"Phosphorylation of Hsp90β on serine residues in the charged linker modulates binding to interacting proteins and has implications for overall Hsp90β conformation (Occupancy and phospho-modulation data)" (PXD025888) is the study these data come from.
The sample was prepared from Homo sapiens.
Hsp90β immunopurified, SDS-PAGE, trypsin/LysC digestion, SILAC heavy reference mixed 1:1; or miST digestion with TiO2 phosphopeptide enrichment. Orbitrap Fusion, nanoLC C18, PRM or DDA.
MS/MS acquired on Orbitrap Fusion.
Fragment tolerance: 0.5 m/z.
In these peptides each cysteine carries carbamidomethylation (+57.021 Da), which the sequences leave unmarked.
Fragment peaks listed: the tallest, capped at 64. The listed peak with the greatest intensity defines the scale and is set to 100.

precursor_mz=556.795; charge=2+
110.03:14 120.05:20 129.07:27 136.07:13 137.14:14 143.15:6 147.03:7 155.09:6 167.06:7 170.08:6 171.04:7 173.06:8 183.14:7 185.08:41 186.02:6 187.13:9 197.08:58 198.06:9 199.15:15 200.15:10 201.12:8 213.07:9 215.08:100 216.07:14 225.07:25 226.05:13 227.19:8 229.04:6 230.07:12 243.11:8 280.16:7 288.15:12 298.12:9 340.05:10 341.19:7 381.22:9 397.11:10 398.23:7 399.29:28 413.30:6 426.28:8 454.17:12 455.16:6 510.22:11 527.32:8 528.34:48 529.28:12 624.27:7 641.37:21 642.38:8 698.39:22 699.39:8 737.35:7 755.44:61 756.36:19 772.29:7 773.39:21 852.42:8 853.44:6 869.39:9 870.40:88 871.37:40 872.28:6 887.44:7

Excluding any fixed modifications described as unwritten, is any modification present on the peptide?
Yes, it carries a heavy SILAC label on R10.

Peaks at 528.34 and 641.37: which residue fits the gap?
gap=113.03; residue=leucine or isoleucine (L/I); residue mass=113.08

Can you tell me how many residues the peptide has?
10 amino acid residues.

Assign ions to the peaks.
185.08: y1 +R(+10.01)
298.12: y2 +L
399.29: y3 +T
528.34: y4 +E
641.37: y5 +L
698.39: y6 +G
755.44: y7 +G
870.40: y8 +D
243.11: b2 +EI
167.06: y1-H2O
280.16: y2-H2O
381.22: y3-H2O
624.27: y5-NH3
737.35: y7-H2O
852.42: y8-H2O
225.07: b2-H2O
340.05: b3-H2O
397.11: b4-H2O
454.17: b5-H2O
215.08: a2
529.28: y4 13C
642.38: y5 13C
699.39: y6 13C
756.36: y7 13C
871.37: y8 13C

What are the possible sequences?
{"EIDGGLETLR(+10.01)": 0.99}

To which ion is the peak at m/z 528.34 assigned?
That peak, m/z 528.34, is y4: the last 4 residues (ETLR), charge 1+.

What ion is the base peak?
The ion a2 gives the peak at m/z 215.08; it corresponds to the first 2 residues (EI), charge 1+, minus CO.

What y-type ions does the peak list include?
y1, y2, y3, y4, y5, y6, y7 and y8.

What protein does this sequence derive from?
Electron transfer flavoprotein subunit beta (ETFB, P38117), residues 165 to 174.